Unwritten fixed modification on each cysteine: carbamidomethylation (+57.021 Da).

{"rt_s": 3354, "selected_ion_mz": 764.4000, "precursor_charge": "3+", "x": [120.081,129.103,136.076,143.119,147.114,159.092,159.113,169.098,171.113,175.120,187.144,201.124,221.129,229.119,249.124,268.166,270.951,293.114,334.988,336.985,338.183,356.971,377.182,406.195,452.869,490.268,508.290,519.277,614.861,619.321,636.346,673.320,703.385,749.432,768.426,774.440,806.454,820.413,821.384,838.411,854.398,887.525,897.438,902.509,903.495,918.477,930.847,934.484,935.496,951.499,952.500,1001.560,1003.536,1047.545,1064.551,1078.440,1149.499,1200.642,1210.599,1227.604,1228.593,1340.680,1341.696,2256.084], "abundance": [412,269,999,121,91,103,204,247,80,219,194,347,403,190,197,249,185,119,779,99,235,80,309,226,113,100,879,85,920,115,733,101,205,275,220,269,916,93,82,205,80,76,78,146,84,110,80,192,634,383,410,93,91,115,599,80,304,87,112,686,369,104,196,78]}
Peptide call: TFQIFSNILYEEGIQGLYR
Reliability: 0.99
Precursor error: +6.4 ppm | Matched intensity: 54% | Backbone bonds with an ion: 13 of 18 | Protein match: Mitochondrial S-adenosylmethionine carrier protein (SLC25A26, Q70HW3) | Position in protein: 124-142 | Neutral mass: 2290.178 Da | Stretches of unproven order: T1-F2, F5-N7, Y10-E11, G16-L17
Matched peaks:
imm F: 120.081
imm Y: 136.076
internal-GI-CO: 143.119
internal-GI: 171.113
y1: 175.120
a2: 221.129
b2: 249.124
internal-YE: 293.114
y2: 338.183
b3: 377.182
internal-LYE: 406.195
b4: 490.268
y4: 508.290
b5-H2O: 619.321
y5: 636.346
y6: 749.432
y7: 806.454
b7-NH3: 821.384
b7: 838.411
y8-NH3: 918.477
y8: 935.496
b8: 951.499
b8 M+1: 952.500
b9-NH3: 1047.545
y10: 1227.604
y11: 1340.680

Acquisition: The sample was prepared from Homo sapiens. The sample was digested using trypsin. Fragmentation: HCD.